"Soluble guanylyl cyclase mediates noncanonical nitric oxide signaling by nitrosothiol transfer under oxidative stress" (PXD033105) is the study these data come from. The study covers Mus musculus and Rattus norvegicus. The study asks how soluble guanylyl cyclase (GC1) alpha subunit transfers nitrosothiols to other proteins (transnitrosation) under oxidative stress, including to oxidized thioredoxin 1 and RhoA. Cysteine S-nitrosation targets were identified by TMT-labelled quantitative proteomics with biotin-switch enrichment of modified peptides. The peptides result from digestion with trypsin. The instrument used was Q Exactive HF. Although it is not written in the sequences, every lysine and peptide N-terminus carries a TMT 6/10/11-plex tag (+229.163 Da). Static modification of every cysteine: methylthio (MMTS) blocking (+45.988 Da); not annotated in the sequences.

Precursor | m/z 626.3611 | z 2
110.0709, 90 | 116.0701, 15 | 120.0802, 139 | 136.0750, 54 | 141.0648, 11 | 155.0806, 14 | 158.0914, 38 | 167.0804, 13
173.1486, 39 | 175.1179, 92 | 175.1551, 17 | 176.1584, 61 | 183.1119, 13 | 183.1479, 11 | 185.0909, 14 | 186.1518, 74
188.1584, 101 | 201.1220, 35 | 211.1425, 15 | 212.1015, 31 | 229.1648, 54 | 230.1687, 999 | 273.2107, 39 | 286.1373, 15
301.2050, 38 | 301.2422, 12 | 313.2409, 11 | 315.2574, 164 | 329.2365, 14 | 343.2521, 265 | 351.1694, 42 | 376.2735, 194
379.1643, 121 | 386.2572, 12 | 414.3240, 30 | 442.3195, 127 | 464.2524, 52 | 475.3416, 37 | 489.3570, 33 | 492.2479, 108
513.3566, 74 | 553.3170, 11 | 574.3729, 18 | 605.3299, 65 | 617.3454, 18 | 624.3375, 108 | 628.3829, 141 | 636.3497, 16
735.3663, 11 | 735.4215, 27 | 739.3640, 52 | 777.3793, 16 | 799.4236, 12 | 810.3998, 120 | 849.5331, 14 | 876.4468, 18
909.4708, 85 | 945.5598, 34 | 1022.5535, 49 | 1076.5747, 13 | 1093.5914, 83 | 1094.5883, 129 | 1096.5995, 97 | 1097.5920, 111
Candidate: LVADCVK, secure, 99%
Calculated monoisotopic mass: 1250.7132 Da
Mass error: -4.5 ppm
Bond coverage: 6 of 6
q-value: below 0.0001
Measured neutral mass: 1250.708 Da
Order not shown by the fragments: none
Annotation:
376.2735  y1
475.3416  y2
624.3375  y3
739.3640  y4
810.3998  y5
909.4708  y6
343.2521  b1
442.3195  b2
513.3566  b3
628.3829  b4
777.3793  b5
876.4468  b6
315.2574  a1
414.3240  a2
286.1373  int. VAD
230.1687  cleaved tag